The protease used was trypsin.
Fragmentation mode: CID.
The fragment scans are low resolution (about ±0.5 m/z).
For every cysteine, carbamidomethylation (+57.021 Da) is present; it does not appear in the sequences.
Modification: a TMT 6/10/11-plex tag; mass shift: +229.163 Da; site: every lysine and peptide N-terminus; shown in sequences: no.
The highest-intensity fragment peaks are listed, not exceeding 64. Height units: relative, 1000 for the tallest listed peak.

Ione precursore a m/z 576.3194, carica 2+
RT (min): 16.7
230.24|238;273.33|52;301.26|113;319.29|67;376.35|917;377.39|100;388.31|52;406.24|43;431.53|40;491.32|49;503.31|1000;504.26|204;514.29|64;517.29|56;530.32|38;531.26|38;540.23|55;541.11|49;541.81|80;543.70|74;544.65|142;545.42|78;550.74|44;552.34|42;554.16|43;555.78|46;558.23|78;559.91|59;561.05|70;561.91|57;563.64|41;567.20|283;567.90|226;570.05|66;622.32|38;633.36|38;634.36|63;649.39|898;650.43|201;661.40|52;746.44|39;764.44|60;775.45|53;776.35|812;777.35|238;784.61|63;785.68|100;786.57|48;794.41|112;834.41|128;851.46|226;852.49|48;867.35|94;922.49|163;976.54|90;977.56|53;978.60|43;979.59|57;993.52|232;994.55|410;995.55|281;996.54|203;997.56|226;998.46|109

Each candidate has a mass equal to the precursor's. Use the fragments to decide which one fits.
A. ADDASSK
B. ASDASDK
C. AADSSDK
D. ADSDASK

The answer is B, ASDASDK. Number of matched b and y ions: 6 for A, 10 for B, 6 for C and 6 for D.

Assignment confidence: strong
Annotated peaks: 273.33 a1, 301.26 b1, 376.35 y1, 377.39 y1 iso1, 388.31 b2, 491.32 y2, 503.31 b3, 504.26 b3 iso1, 567.20 prec-H2O 2+, 633.36 a5, 649.39 y4, 650.43 y4 iso1, 661.40 b5, 746.44 y5-H2O, 764.44 y5, 776.35 b6, 777.35 b6 iso1, 834.41 y6-NH3, 851.46 y6, 852.49 y6 iso1